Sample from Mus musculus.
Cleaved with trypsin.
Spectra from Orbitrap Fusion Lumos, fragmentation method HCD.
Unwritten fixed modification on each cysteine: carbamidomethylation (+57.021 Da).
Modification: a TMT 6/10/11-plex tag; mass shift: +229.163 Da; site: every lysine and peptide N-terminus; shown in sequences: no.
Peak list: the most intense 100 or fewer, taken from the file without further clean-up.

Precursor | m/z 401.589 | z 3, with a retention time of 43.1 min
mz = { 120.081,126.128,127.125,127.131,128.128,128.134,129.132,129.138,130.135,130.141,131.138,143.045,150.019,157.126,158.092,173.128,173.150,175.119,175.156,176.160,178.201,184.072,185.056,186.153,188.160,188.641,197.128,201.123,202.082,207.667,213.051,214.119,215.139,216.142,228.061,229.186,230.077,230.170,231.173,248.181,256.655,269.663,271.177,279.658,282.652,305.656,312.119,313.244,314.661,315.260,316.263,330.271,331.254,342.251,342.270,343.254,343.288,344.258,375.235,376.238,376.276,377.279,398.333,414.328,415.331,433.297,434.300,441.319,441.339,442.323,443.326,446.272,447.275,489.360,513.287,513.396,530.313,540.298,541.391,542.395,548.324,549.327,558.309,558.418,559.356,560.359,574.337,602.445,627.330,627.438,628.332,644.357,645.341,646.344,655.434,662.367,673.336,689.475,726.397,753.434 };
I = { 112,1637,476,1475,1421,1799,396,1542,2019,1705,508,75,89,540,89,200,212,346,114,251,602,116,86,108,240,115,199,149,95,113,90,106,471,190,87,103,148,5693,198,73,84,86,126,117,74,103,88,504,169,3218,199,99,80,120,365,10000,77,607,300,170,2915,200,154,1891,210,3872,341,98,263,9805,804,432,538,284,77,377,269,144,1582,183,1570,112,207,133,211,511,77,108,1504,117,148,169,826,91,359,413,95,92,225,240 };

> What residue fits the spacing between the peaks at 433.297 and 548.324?
The separation is 115.027, consistent with aspartate (D) at residue mass 115.027.

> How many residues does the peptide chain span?
7 amino acid residues.

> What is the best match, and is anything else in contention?
LVVNDGK
Match probability: 0.99
Other contenders: none close

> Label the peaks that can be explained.
b1 = 343.254, b2 = 442.323, cleaved tag = 230.170, y2 = 433.297, a1 = 315.260, y1 = 376.276, tag reporter = 130.135, a2 = 414.328, tag reporter = 128.134, tag reporter = 130.141, tag reporter = 126.128, b3 = 541.391, y3 = 548.324, tag reporter = 129.138, tag reporter = 127.131, tag reporter = 128.128, y4-NH3 = 645.341, b2 isotope = 443.326, b1 isotope = 344.258, tag reporter = 131.138, tag reporter = 127.125, y4 = 662.367, tag reporter = 129.132, a3 = 513.396, b4 = 655.434, y2 isotope = 434.300, y3-H2O = 530.313, b5-NH3 = 753.434, a2 isotope = 415.331, y1 isotope = 377.279, a1 isotope = 316.263, cleaved tag isotope = 231.173, b3 isotope = 542.395, y4-H2O = 644.357, int(ND) = 230.077, a4 = 627.438, y1^2+ = 188.641, y3 isotope = 549.327, int(VN) = 214.119, int(ND-CO) = 202.082, y4-NH3 isotope = 646.344

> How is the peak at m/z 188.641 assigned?
m/z 188.641 is identified as y1^2+, representing the last residue (K), charge 2+.

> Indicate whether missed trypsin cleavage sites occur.
No site was missed.

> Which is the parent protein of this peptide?
Adenosine 5'-monophosphoramidase HINT2 (Hint2, Q9D0S9), residues 133 to 139.

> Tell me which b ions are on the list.
b1, b2, b3 and b4.